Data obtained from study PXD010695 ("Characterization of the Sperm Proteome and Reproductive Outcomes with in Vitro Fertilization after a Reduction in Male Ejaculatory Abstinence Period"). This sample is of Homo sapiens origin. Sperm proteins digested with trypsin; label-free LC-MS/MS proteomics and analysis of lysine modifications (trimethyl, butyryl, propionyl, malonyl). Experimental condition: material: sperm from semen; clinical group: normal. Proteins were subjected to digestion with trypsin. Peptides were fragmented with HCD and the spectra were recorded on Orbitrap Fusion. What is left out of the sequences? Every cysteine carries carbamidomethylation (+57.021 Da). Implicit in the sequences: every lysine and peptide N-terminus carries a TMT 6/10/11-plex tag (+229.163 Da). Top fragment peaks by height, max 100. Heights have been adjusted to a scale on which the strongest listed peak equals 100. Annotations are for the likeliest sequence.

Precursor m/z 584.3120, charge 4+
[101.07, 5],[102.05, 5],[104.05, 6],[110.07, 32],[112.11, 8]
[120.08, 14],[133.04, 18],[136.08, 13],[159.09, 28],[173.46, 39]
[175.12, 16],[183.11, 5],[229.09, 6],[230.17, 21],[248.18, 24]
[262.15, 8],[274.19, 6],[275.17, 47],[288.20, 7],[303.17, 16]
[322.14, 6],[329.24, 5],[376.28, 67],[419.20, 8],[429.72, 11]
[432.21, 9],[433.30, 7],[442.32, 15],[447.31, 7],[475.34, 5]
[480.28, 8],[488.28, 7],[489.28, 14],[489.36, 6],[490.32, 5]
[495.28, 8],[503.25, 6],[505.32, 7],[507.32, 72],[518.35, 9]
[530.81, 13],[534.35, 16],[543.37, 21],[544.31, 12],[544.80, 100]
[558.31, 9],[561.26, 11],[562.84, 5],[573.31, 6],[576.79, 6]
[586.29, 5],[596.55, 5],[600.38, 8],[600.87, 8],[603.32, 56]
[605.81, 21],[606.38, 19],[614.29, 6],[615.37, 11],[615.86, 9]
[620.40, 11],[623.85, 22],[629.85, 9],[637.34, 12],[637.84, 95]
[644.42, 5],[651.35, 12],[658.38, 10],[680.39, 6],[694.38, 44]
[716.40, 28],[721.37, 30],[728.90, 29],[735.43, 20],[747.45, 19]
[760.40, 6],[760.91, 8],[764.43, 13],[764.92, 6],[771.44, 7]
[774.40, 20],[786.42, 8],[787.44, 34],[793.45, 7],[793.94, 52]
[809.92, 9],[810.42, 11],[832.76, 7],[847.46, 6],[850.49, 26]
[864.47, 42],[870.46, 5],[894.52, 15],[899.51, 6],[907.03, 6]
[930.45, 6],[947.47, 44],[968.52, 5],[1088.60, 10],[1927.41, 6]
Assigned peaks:
mz,ion
102.05,immonium E
133.04,immonium C(cam)
159.09,immonium W
175.12,y1
230.17,intact tag
262.15,y2
480.28,b4²⁺
489.28,y4
544.80,b5²⁺
586.29,y5-NH3
603.32,y5
637.84,b6²⁺
694.38,b7²⁺
716.40,y6
774.40,b8²⁺
787.44,y7
809.92,b9²⁺
810.42,b9²⁺ 13C
930.45,y8-NH3
947.47,y8
1088.60,b5
Suggested sequence: KENEEWICAINNISR
Assignment confidence: confident, 99%
Alternatives: -
PTMs: only the fixed ones | Precursor error: -0.6 ppm | Share of listed intensity explained: 35% | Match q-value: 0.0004 | Protein match: DCC-interacting protein 13-beta (APPL2, Q8NEU8) | Residues: 361-375 | Species: Homo sapiens | Neutral mass: 2333.219 Da
Probable co-eluting peptide: GAEAYHFFILAQR, charge 3, m/z 584.65; its peaks: b4 558.31, y5 600.38, b5 721.37, y6 747.45, y7 894.52